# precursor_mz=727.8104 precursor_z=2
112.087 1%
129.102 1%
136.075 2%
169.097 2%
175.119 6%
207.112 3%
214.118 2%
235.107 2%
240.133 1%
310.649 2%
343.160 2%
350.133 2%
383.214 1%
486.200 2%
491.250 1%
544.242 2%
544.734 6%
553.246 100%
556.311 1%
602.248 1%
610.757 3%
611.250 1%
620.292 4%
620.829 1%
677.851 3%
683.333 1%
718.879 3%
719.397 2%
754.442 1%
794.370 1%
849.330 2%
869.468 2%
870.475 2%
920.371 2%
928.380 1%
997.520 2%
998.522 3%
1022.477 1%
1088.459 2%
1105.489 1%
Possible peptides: {"AYDPAAMDEC(cam)RR": 0.90}
Formula: C58H91N19O21S2
Neutral mass: 1453.606 Da
Labelled peaks:
112.087 1% (imm. R-NH3)
129.102 1% (unassigned)
136.075 2% (imm. Y)
169.097 2% (int PA)
175.119 6% (y1)
207.112 3% (a2)
214.118 2% (unassigned)
235.107 2% (b2)
240.133 1% (int PAA)
310.649 2% (unassigned)
343.160 2% (unassigned)
350.133 2% (b3)
383.214 1% (unassigned)
486.200 2% (int PAAMD)
491.250 1% (y3)
544.242 2% (y9-H2O²⁺)
544.734 6% (y9-NH3²⁺)
553.246 100% (y9²⁺)
556.311 1% (unassigned)
602.248 1% (y10-NH3²⁺)
610.757 3% (y10²⁺)
611.250 1% (unassigned)
620.292 4% (y4)
620.829 1% (unassigned)
677.851 3% (unassigned)
683.333 1% (unassigned)
718.879 3% (unassigned)
719.397 2% (unassigned)
754.442 1% (unassigned)
794.370 1% (unassigned)
849.330 2% (y6-NH3)
869.468 2% (unassigned)
870.475 2% (unassigned)
920.371 2% (y7-NH3)
928.380 1% (unassigned)
997.520 2% (unassigned)
998.522 3% (unassigned)
1022.477 1% (unassigned)
1088.459 2% (y9-NH3)
1105.489 1% (y9)

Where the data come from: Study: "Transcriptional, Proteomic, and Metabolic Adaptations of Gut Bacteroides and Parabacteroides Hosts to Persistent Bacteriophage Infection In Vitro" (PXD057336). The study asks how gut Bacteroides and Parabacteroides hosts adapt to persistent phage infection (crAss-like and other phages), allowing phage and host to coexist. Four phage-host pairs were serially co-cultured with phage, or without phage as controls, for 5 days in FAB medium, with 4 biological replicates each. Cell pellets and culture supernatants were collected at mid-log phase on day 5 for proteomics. The proteins had been digested by trypsin. Fragmentation: HCD; instrument: Orbitrap Exploris 480.